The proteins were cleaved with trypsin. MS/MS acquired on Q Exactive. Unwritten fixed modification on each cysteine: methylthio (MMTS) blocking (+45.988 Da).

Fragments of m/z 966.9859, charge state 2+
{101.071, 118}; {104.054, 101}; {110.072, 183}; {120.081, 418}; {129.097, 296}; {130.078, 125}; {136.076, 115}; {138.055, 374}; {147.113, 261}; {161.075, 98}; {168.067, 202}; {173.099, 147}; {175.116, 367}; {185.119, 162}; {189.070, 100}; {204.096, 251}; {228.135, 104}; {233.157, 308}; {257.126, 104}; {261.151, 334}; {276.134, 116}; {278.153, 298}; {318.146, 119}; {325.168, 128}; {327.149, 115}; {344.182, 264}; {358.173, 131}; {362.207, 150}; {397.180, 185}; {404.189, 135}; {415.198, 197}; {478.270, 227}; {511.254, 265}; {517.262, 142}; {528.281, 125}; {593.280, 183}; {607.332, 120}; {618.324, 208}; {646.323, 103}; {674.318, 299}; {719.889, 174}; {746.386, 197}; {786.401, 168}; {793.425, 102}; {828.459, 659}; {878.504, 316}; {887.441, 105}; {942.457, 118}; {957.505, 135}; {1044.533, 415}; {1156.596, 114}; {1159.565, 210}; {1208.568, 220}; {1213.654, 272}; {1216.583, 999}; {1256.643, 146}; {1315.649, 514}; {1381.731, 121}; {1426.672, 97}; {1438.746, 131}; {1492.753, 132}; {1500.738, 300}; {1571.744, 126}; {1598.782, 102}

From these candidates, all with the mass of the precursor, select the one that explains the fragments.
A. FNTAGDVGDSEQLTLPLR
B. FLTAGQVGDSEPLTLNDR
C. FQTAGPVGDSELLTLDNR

B, that is, FLTAGQVGDSEPLTLNDR.

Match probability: 0.99
Identified fragments:
- 175.116: y1
- 404.189: y3
- 828.459: y7
- 957.505: y8
- 1044.533: y9
- 1159.565: y10
- 1216.583: y11
- 1500.738: y14
- 1571.744: y15
- 786.401: y15²⁺
- 362.207: b3
- 618.324: b6
- 1315.649: b13
- 1426.672: y13-NH3
- 257.126: internal AGQ
- 358.173: internal TAGQ
- 101.071: Q immonium
- 120.081: F immonium